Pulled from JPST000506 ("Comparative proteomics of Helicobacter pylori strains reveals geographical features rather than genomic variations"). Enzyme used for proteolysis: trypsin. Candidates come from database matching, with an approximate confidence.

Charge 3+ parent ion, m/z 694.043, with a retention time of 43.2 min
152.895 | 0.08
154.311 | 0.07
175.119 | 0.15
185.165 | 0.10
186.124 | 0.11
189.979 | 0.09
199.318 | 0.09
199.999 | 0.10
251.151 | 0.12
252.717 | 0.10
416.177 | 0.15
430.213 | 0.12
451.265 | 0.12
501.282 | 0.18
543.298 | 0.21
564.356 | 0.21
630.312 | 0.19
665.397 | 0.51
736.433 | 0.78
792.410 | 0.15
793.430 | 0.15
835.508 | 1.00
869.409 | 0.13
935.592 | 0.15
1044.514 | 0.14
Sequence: VLC(+57.02)AVSGGVDSTVVATLLYR [90%]
Modified residues: carbamidomethylation on C3
Calculated mass: 2079.1034 Da
Cleavages seen: 7 of 19
Protein match: GMP synthase [glutamine-hydrolyzing] (guaA, A0ABD6HIP0)
Position in protein: 212-231
Measured neutral mass: 2079.107 Da
Order taken from the database: V1-V5, S6-V13, L18-Y19
Peak labels: 835.51 -> y7, 736.43 -> y6, 665.40 -> y5, 543.30 -> b5, 564.36 -> y4, 175.12 -> y1, 451.27 -> y3, 185.17 -> a2